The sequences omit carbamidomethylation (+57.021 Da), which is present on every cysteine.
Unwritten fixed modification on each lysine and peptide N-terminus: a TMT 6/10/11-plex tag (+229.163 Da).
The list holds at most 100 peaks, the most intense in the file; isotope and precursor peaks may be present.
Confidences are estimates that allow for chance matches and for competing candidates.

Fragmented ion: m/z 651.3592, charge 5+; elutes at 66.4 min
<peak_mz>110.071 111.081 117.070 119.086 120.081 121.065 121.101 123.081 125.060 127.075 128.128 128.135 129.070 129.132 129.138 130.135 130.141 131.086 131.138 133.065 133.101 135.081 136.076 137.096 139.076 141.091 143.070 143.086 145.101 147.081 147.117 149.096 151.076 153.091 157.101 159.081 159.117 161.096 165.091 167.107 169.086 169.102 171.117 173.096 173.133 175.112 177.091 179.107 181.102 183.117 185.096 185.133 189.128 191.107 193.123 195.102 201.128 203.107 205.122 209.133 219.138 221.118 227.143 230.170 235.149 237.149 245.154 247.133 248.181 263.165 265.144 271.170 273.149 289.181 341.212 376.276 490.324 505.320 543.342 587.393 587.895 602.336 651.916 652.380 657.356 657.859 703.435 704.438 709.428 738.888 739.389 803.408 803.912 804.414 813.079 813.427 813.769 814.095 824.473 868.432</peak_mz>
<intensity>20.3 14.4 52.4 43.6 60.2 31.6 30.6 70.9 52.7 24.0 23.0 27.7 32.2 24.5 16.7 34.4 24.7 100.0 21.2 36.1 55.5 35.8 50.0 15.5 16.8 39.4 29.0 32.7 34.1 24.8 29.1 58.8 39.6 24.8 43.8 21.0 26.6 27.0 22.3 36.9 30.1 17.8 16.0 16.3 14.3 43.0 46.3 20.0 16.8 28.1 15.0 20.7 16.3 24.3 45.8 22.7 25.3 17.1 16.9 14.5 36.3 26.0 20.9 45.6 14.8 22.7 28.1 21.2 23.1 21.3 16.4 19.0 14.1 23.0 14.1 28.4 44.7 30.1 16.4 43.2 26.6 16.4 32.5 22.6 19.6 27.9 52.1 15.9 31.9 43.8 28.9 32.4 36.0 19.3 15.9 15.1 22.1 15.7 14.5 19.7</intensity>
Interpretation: IFVGGIKEDTEEYNLRDYFEK
Probability: 99%
Monoisotopic mass: 3251.7323 Da
Share of listed intensity explained: 29%
Backbone bonds with an ion: 10 of 20
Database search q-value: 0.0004
Observed mass: 3251.760 Da
Marked peaks:
- 120.081: imm F
- 128.128: tag reporter
- 128.135: tag reporter
- 129.132: tag reporter
- 129.138: tag reporter
- 130.135: tag reporter
- 130.141: tag reporter
- 131.138: tag reporter
- 136.076: imm Y
- 230.170: cleaved tag
- 376.276: y1
- 490.324: b2
- 505.320: y2
- 587.393: b7++
- 587.895: b7++ 13C
- 657.356: y8++
- 657.859: y8++ 13C
- 703.435: b5
- 704.438: b5 13C
- 709.428: b9++
- 738.888: y9++
- 739.389: y9++ 13C
- 803.408: y10++
- 803.912: y10++ 13C
- 804.414: y10++ 13C2
- 813.079: y15+++
- 824.473: b11++

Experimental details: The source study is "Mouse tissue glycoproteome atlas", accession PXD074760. The specimen is from Mus musculus. RIPA lysis, acetone precipitation, reduction/alkylation, trypsin digestion, TMT11plex labelling per tissue (5 male, 5 female, pooled reference), ZIC-HILIC glycopeptide enrichment; nanoLC on Aurora column, Orbitrap Exploris 240, positive DDA, stepped HCD for glycopeptides. Recorded for this sample: strain: C57BL/6N; material: small intestine; extract: glycopeptide enriched (ZIC-HILIC); sex: 5 male and 5 female mice plus pooled reference in one TMT set. Enzyme: trypsin. The instrument in this experiment was Orbitrap Exploris 240; ions were fragmented by HCD.